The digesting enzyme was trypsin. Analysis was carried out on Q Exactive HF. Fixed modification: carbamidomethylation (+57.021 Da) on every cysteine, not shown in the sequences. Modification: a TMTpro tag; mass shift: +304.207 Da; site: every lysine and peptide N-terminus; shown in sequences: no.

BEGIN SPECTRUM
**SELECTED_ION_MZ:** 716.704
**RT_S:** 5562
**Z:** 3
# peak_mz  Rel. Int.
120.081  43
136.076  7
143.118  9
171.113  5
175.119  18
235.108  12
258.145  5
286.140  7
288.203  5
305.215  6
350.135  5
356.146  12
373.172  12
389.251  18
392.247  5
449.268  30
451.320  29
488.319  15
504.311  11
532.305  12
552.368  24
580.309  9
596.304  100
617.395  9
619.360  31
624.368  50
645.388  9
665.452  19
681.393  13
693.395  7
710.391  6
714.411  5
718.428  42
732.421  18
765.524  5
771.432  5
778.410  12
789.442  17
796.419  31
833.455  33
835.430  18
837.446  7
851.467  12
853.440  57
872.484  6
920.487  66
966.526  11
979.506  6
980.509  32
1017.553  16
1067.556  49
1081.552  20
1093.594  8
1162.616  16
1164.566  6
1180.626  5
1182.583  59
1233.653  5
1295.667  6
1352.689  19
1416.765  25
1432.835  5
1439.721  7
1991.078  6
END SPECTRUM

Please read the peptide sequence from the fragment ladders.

For the precursor at m/z 716.704 in charge state 3+, the neutral mass is 2147.090 Da.

y series, read from the C-terminus, starting from water plus a proton (19.018):
y1 175.119: +156.101 = R
y2 288.203: +113.084 = L/I
y3 389.251: +101.048 = T
y4 488.319: +99.068 = V
y5 619.360: +131.041 = M
y6 718.428: +99.068 = V
y7 833.455: +115.027 = D
y8 920.487: +87.032 = S
y9 1067.556: +147.069 = F
y10 1182.583: +115.027 = D
y11 1295.667: +113.084 = L/I
y12 1352.689: +57.022 = G
y13 1439.721: +87.032 = S
Last y ion to MH+: 708.38 = a stretch that the mass alone does not identify

b ladder, starting at 1.007 for a proton, read from the N-terminus:
b1 392.247: +391.240 = S with the terminal +304.21
b2 449.268: +57.021 = G
b3 596.304: +147.036 = M(+15.99)
b5 796.419: +200.115 = a gap, perhaps L/I + S, or T + V
b6 853.440: +57.021 = G
b7 966.526: +113.086 = L/I
b8 1081.552: +115.026 = D

Between the cleavages of b 596.304 and y 1439.721, by the precursor mass: 113.08 = L/I

Peptide: SGM(+15.99)ISGLDFSDVMVTIR | calculated mass: 2147.093 Da. The mass differences alone cannot distinguish L from I.

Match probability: 0.99
Identified fragments:
120.081 → immonium F
143.118 → GL-28 internal
171.113 → GL internal
175.119 → y1
235.108 → FS internal
258.145 → ISG internal
286.140 → GLD internal
288.203 → y2
305.215 → intact tag
350.135 → DFS internal
373.172 → SGLD internal
389.251 → y3
392.247 → b1
449.268 → b2
488.319 → y4
532.305 → b3-64
596.304 → b3
619.360 → y5
645.388 → b4-64
718.428 → y6
732.421 → b5-64
778.410 → b5-18
789.442 → b6-64
796.419 → b5
833.455 → y7
835.430 → b6-18
853.440 → b6
920.487 → y8
966.526 → b7
1017.553 → b8-64
1067.556 → y9
1081.552 → b8
1164.566 → y10-18
1182.583 → y10
1295.667 → y11
1352.689 → y12
1439.721 → y13